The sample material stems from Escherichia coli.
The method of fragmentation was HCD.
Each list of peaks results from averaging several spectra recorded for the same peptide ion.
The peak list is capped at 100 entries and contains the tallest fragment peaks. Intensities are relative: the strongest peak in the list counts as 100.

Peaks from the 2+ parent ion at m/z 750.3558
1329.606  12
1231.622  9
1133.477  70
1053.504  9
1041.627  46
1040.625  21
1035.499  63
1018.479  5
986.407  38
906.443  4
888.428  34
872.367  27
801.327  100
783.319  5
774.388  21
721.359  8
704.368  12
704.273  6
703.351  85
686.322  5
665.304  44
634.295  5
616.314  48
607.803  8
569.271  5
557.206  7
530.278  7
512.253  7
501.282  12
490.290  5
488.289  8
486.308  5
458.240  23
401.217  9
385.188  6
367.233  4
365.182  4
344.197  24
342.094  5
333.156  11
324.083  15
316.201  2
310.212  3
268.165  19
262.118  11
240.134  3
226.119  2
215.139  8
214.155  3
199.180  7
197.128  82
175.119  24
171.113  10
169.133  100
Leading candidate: GIPVFNAPFS[Phospho]NTR (50%) or GIPVFNAPFSNT[Phospho]R (50%)
Protein: D-3-phosphoglycerate dehydrogenase (serA, P0A9T0)
Protein positions: 98-110
Protein's organism: Escherichia coli
Peak labels, assuming the first: 801.327 y6, 169.133 int. PV-CO, 703.351 y6-H3PO4, 197.128 int. PV, 1133.477 y9, 1035.499 y9-H3PO4, 616.314 y11-H3PO4++, 665.304 y11++, 986.407 y8, 888.428 y8-H3PO4, 872.367 y7, 344.197 int. PVF, 175.119 y1, 458.240 int. PVFN, 774.388 y7-H3PO4, 268.165 b3, 1329.606 y11, 333.156 int. FNA, 262.118 int. FN, 171.113 b2, 1231.622 y11-H3PO4, 557.206 y4, 704.273 y5, 783.319 y6-H2O, 367.233 b4, 310.212 int. IPV